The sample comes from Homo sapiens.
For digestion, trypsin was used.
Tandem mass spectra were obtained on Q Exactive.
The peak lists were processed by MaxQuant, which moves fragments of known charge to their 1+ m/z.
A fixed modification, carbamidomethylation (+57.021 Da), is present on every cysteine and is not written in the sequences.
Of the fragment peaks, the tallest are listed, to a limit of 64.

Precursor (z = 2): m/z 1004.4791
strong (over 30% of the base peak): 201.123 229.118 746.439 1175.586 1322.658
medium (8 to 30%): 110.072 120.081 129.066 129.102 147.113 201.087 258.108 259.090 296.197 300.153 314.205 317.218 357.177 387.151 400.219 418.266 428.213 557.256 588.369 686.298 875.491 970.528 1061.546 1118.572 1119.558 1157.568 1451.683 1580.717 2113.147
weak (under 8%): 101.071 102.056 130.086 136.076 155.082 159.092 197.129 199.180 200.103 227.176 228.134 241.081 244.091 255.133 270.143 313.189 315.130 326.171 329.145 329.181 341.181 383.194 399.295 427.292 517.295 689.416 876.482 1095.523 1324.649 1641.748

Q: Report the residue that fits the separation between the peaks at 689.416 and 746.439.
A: The match is glycine (G): gap 57.023, residue mass 57.021.

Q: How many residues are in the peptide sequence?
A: 21 residues long.

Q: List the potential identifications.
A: {"DLAGAEEFGGGEEGTGLTGIK": "confident, 99%"}

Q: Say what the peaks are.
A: AG-CO internal 101.071; E immonium 102.056; F immonium 120.081; AG internal 129.066; y1-H2O 129.102; y1-NH3 130.086; y1 147.113; AGA internal 200.103; AE internal 201.087; a2 201.123; b2 229.118; EE-H2O internal 241.081; GGE internal 244.091; GAE internal 258.108; EE internal 259.090; b3 300.153; y3 317.218; AGAE internal 329.145; a4 329.181; b4 357.177; GAEE internal 387.151; a5 400.219; y4 418.266; b5 428.213; b6 557.256; y6 588.369; b7 686.298; y7 689.416; y8 746.439; y11 1061.546; y12 1118.572; y13-H2O 1157.568; y13 1175.586; y14 1322.658